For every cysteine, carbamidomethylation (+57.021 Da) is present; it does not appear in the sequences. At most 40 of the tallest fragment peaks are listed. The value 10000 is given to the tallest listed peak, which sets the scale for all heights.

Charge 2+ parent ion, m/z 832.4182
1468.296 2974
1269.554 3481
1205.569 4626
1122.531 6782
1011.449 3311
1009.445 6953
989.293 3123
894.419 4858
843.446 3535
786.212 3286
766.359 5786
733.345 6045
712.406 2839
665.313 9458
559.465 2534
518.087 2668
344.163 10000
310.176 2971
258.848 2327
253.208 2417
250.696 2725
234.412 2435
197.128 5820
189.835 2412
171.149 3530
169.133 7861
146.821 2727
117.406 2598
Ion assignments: 310.176 (y2+ +YK), 665.313 (y5+ +PEE), 766.359 (y6+ +T), 894.419 (y7+ +Q), 1009.445 (y8+ +D), 1122.531 (y9+ +I), 1269.554 (y10+ +M(+15.99)), 733.345 (y12++ +PV), 1205.569 (y10-CH4SO+), 171.149 (a2+), 169.133 (internal VP-CO), 197.128 (internal VP), 344.163 (internal PVM(+15.99))
Putative peptide: VVPVM(+15.99)IDQTPEEYK - 0.99
Monoisotopic mass: 1662.8175 Da
Explained intensity: 65%
Bond coverage: 8 of 13
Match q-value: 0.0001
Protein: folate gamma-glutamyl hydrolase (GGH, A0A671XSR7)
Location: 61-74
Taxon: Sparus aurata
Order not shown by the fragments: P3-V4, P10-E12, Y13-K14

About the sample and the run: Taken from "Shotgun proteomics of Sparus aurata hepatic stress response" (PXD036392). Sample source (organism): Sparus aurata. Sample conditions: material: liver; trial: overcrowding; time: 54 days. Cleaved with trypsin. The instrument in this experiment was Q Exactive.